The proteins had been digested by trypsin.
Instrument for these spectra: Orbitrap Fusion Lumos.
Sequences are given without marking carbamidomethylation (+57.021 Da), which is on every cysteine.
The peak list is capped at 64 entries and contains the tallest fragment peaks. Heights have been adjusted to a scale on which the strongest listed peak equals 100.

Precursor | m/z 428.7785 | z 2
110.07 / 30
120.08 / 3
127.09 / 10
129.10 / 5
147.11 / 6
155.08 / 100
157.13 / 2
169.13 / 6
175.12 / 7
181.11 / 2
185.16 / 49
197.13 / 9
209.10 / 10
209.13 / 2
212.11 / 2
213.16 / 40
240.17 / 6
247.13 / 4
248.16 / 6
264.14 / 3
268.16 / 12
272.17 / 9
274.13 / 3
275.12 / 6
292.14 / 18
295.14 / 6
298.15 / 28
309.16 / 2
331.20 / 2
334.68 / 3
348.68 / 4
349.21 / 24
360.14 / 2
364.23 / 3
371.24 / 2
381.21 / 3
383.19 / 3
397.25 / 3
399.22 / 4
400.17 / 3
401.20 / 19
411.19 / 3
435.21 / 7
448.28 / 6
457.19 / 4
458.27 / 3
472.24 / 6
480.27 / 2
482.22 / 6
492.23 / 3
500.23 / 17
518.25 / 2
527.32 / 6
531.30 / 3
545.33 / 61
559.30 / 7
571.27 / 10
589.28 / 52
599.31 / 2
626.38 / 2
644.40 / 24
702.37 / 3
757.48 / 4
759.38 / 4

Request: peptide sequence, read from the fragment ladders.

Precursor m/z 428.7785 at 2+ works out to 855.542 Da neutral mass.

In the y series, reading runs from the C-terminus and begins at water plus a proton (19.018):
y1 147.11: +128.09 = K
y2 248.16: +101.05 = T
y3 349.21: +101.05 = T
y4 448.28: +99.07 = V
y5 545.33: +97.05 = P
y6 644.40: +99.07 = V
y7 757.48: +113.08 = L/I
Taking the last y ion from MH+ leaves 99.07 = V

The sequence assigned to this spectrum is VLVPVTTK, and its computed mass is 855.543 Da. Note that the steps do not separate L from I.

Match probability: 99%
Peak annotations: y1 = 147.11 | y2 = 248.16 | y3 = 349.21 | y4 = 448.28 | y5 = 545.33 | y6 = 644.40 | y7 = 757.48 | b2 = 213.16 | y1-H2O = 129.10 | y3-H2O = 331.20 | y5-H2O = 527.32 | y6-H2O = 626.38 | a2 = 185.16 | int. VPVT = 397.25 | int. PVTT = 399.22